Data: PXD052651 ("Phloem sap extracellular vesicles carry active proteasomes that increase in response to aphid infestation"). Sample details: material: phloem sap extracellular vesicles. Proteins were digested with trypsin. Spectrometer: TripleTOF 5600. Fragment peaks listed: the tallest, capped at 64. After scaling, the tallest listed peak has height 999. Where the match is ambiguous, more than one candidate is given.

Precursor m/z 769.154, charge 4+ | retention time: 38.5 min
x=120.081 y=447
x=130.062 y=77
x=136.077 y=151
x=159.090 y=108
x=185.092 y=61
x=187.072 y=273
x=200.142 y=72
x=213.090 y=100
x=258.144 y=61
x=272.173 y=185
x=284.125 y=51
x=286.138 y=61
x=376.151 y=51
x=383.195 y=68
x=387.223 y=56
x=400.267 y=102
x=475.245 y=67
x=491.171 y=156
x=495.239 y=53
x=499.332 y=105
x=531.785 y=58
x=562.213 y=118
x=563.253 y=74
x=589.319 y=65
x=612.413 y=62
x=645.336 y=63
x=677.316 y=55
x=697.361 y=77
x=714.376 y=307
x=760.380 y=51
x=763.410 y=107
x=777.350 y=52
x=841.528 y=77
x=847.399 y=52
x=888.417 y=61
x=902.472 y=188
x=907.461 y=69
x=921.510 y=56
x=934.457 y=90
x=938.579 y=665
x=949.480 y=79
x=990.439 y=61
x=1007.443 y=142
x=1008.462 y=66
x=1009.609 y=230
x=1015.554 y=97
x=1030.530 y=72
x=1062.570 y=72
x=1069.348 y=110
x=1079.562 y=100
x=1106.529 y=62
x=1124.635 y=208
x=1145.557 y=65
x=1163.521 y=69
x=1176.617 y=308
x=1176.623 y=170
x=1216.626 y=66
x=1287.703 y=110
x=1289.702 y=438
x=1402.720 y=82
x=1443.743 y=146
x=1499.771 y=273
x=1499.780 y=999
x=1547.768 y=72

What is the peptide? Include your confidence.
EGVPTAVSHGLWLNIPDYDAPTQLVKPR - firm, 99%

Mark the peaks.
136.077 (Imm-Y) | 159.090 (Imm-W) | 187.072 (b2) | 258.144 (a3) | 272.173 (y2) | 284.125 (int. DAP) | 286.138 (b3) | 376.151 (int. PDY) | 383.195 (b4) | 400.267 (y3) | 499.332 (y4) | 562.213 (int. PDYDA) | 612.413 (y5) | 841.528 (y7) | 938.579 (y8) | 1009.609 (y9) | 1030.530 (b11-H2O) | 1124.635 (y10) | 1216.626 (b12-H2O) | 1287.703 (y11) | 1402.720 (y12) | 1443.743 (b14-H2O) | 1499.780 (y13)

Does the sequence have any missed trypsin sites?
Count: 0.

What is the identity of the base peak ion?
The ion observed at m/z 1499.780 is y13. It represents the last 13 residues (PDYDAPTQLVKPR), charge 1+.